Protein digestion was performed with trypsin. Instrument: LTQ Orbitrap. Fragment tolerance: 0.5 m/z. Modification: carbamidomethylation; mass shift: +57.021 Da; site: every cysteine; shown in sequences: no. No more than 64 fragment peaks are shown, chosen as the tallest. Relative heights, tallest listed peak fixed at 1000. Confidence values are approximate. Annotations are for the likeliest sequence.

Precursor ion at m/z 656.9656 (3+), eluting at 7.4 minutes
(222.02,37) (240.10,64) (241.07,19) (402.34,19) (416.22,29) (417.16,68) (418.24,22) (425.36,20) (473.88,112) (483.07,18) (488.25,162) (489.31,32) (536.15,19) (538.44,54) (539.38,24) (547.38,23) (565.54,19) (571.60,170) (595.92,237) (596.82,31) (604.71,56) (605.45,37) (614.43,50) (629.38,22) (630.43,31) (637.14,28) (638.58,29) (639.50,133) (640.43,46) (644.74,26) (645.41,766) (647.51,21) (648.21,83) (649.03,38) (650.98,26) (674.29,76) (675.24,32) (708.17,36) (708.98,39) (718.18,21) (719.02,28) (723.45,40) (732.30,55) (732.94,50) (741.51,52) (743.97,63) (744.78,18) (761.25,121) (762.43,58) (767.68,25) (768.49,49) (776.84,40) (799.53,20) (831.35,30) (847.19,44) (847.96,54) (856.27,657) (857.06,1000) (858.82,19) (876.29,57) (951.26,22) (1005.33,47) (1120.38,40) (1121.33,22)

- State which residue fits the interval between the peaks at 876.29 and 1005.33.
  Delta = 129.04; match: glutamate (E) (residue mass 129.04).

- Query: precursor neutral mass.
  Using (m/z − 1.00728) × 3, the mass is 1967.875 Da.

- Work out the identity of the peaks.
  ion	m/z
y(3) +QNR	417.16
y(4) +A	488.25
y(5) +W	674.29
y(6) +S	761.25
y(7) +D	876.29
y(8) +E	1005.33
y(9) +D	1120.38
y(10)^2 +H	629.38
y(12)^2 +TG	708.17
y(13)^2 +A	743.97
y(15)^2 +PQ	856.27
y(15)^3	571.60
b(11)^2	604.71
b(12)^2 +S	648.21
b(14)^2 +WA	776.84
b(2)-H2O	240.10
b(8)-H2O	831.35
b(9)-H2O^2	473.88
b(11)-H2O^2	595.92
b(12)-H2O^2	639.50
y(3) 13C	418.24
y(4) 13C	489.31
y(5) 13C	675.24
y(6) 13C	762.43
y(9) 13C	1121.33

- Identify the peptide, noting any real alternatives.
  EKPQATGHDEDSWAQNR - 99%